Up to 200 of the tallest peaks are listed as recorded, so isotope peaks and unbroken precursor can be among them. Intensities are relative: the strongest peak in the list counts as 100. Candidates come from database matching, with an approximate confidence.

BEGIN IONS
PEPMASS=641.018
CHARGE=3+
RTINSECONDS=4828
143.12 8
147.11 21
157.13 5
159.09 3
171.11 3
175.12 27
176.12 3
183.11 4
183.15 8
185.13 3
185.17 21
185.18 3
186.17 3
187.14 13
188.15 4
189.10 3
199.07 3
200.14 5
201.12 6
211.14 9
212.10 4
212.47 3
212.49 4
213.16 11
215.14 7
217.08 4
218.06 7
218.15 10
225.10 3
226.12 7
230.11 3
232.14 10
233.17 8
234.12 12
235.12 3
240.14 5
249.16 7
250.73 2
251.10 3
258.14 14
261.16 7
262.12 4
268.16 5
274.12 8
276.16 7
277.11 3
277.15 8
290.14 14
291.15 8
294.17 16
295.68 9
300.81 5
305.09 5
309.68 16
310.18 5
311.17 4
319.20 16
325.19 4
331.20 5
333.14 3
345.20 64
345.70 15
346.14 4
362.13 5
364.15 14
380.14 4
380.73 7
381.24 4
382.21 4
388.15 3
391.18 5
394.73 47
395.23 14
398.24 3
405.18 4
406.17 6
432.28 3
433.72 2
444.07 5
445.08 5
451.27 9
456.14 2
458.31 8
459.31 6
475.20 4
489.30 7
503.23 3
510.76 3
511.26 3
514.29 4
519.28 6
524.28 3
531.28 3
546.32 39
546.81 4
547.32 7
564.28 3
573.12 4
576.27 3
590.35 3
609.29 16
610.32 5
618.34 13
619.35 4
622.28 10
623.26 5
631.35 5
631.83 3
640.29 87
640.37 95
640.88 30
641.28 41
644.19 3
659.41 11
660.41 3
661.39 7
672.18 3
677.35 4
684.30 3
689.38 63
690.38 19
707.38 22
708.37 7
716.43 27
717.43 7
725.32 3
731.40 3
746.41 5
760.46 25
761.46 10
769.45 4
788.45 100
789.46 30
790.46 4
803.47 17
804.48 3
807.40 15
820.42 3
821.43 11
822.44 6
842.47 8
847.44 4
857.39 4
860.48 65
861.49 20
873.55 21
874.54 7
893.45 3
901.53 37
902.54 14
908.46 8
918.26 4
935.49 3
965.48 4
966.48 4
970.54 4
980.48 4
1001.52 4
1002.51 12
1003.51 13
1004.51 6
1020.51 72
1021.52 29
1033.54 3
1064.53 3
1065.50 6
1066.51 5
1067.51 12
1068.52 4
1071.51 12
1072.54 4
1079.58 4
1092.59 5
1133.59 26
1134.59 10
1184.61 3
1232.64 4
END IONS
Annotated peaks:
m/z 147.11: y_1 +K
m/z 218.15: y_2 +A
m/z 319.20: y_3 +T
m/z 432.28: y_4 +L
m/z 489.30: y_5 +G
m/z 546.32: y_6 +G
m/z 659.41: y_7 +L
m/z 716.43: y_8 +G
m/z 803.47: y_9 +S
m/z 860.48: y_10 +G
m/z 1020.51: y_11 +C[+57.0215]
m/z 510.76: y_11 2+
m/z 1133.59: y_12 +I
m/z 294.17: b_2 +HR
m/z 519.28: b_4 +PQ
m/z 309.68: b_5 2+ +V
m/z 689.38: b_6 +A
m/z 345.20: b_6 2+
m/z 788.45: b_7 +V
m/z 394.73: b_7 2+
m/z 901.53: b_8 +I
m/z 451.27: b_8 2+
m/z 631.83: b_12 2+
m/z 200.14: y_2-H2O
m/z 201.12: y_2-NH3
m/z 842.47: y_10-H2O
m/z 1002.51: y_11-H2O
m/z 276.16: b_2-H2O
m/z 708.37: b_14-NH3 2+
m/z 661.39: a_6
m/z 760.46: a_7
m/z 873.55: a_8
m/z 143.12: internal VA-CO
m/z 171.11: internal VA
m/z 185.17: internal VI-CO
m/z 187.14: internal LT-CO
m/z 213.16: internal VI
m/z 215.14: internal LT
m/z 218.06: internal C[+57.0215]G
m/z 226.12: internal PQ
m/z 240.14: internal SGL-H2O
m/z 258.14: internal SGL
m/z 274.12: internal IC[+57.0215]
m/z 305.09: internal C[+57.0215]GS
m/z 325.19: internal PQV
m/z 398.24: internal QVAV
m/z 186.17: internal VI-CO isotope
m/z 188.15: internal LT-CO isotope
m/z 310.18: b_5 2+ isotope
m/z 345.70: b_6 2+ isotope
m/z 395.23: b_7 2+ isotope
m/z 511.26: y_11 2+ isotope
m/z 660.41: y_7 isotope
m/z 690.38: b_6 isotope
m/z 789.46: b_7 isotope
m/z 790.46: b_7 2nd isotope
m/z 804.48: y_9 isotope
m/z 861.49: y_10 isotope
m/z 902.54: b_8 isotope
m/z 1003.51: y_11-H2O isotope
m/z 1004.51: y_11-H2O 2nd isotope
m/z 1021.52: y_11 isotope
m/z 1134.59: y_12 isotope
ID: HRPQVAVIC[+57.0215]GSGLGGLTAK (very strong)
Modifications: carbamidomethylation on C9
Molecular formula: C82H141N27O24S
Explained intensity: 55%
Protein: Purine nucleoside phosphorylase (Pnp, P85973)
Protein positions: 23-41

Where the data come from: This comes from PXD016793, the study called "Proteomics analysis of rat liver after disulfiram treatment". This one is from Rattus norvegicus. The study asks how long-term dietary disulfiram changes the liver proteome in relation to its anti-obesity effects. Male Sprague-Dawley rats were fed standard diet alone or supplemented with a low or high dose of disulfiram for 12 weeks (8 per group). Livers were analysed by label-free proteomics. Experimental condition: strain: Sprague-Dawley; material: liver; treatment: disulfiram; dose: 100 mg/kg body weight; medium: standard diet; time: 12 weeks. The protease used was trypsin. Run on Q Exactive, fragmented with HCD.